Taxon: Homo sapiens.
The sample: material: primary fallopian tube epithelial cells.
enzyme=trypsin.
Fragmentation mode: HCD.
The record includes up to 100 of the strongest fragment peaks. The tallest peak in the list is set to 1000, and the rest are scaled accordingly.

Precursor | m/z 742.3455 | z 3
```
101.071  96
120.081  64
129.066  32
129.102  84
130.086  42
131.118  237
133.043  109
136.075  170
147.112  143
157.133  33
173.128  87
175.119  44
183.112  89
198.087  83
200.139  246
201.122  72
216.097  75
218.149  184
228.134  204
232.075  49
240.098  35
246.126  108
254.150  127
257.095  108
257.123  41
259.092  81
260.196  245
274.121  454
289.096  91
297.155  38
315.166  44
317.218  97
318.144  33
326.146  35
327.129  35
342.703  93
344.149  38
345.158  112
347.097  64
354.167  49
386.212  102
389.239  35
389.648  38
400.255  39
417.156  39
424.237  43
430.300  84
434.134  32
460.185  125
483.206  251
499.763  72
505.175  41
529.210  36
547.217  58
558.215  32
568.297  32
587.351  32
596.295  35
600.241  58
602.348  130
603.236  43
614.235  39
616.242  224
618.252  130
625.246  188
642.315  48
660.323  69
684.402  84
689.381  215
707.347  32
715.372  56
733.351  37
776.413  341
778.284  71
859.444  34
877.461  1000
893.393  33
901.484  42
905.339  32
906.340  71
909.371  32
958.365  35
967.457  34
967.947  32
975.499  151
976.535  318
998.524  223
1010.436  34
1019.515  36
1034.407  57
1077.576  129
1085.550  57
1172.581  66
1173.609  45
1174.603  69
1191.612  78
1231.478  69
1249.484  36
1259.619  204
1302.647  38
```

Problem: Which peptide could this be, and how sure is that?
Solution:
- LC[Carbamidomethyl]ADSAC[Carbamidomethyl]QQNTVTSSGDLVAK, 0.99

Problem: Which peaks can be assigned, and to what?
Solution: 147.112 y1; 218.149 y2; 317.218 y3; 430.300 y4; 602.348 y6; 689.381 y7; 776.413 y8; 877.461 y9; 976.535 y10; 1077.576 y11; 1191.612 y12; 274.121 b2; 345.158 b3; 460.185 b4; 547.217 b5; 618.252 b6; 778.284 b7; 906.340 b8; 1034.407 b9; 1249.484 b11; 129.102 y1-H2O; 130.086 y1-NH3; 200.139 y2-H2O; 201.122 y2-NH3; 859.444 y9-H2O; 1173.609 y12-H2O; 1174.603 y12-NH3; 1302.647 y13-NH3; 715.372 y14-H2O(2+); 967.947 y19-NH3(2+); 529.210 b5-H2O; 600.241 b6-H2O; 1231.478 b11-H2O; 246.126 a2; 198.087 internal-NT-H2O; 216.097 internal-NT; 232.075 internal-C[Carbamidomethyl]A; 257.123 internal-QQ; 289.096 internal-C[Carbamidomethyl]Q; 297.155 internal-NTV-H2O; 315.166 internal-NTV; 417.156 internal-C[Carbamidomethyl]QQ; 434.134 internal-C[Carbamidomethyl]ADS; 101.071 imm(Q); 133.043 imm(C(cam))

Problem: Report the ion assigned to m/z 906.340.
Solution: Ion: b8. m/z: 906.340. Corresponds to the first 8 residues (LCADSACQ), charge 1+.